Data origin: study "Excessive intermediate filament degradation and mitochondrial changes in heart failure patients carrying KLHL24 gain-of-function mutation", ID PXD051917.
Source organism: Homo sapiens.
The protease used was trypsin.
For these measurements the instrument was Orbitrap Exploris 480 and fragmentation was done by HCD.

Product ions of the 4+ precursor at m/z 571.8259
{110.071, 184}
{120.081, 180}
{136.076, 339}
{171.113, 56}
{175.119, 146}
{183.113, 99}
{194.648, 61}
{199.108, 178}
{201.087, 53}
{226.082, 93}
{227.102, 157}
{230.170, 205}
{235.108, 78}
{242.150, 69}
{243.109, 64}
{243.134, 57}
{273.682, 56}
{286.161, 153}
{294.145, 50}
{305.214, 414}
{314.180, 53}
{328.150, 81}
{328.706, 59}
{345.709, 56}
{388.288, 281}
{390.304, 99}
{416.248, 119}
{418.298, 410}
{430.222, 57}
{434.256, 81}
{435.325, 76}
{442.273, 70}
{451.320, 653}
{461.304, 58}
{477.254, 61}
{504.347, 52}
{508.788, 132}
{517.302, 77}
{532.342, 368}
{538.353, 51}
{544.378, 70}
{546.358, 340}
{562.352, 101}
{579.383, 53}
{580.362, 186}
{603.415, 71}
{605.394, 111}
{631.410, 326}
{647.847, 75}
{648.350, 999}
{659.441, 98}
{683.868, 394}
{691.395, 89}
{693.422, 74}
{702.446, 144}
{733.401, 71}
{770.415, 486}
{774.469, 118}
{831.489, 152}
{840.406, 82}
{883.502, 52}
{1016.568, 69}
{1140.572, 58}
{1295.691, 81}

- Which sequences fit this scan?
  (+304.21)-LQLDNQYAVLENQK(+304.21), 99%

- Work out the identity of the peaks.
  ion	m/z
Imm-Y	136.076
tag ion	305.214
a1	390.304
b1	418.298
y1	451.320
b2	546.358
y2-NH3	562.352
y2	579.383
b3	659.441
y3	693.422
b4	774.469
b6	1016.568

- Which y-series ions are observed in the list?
  y1, y2 and y3.

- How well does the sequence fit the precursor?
  Taking 571.8253 as the calculated m/z, the error equals +1.1 ppm.

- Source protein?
  Protein CDV3 homolog (CDV3, Q9UKY7), residues 238 to 251.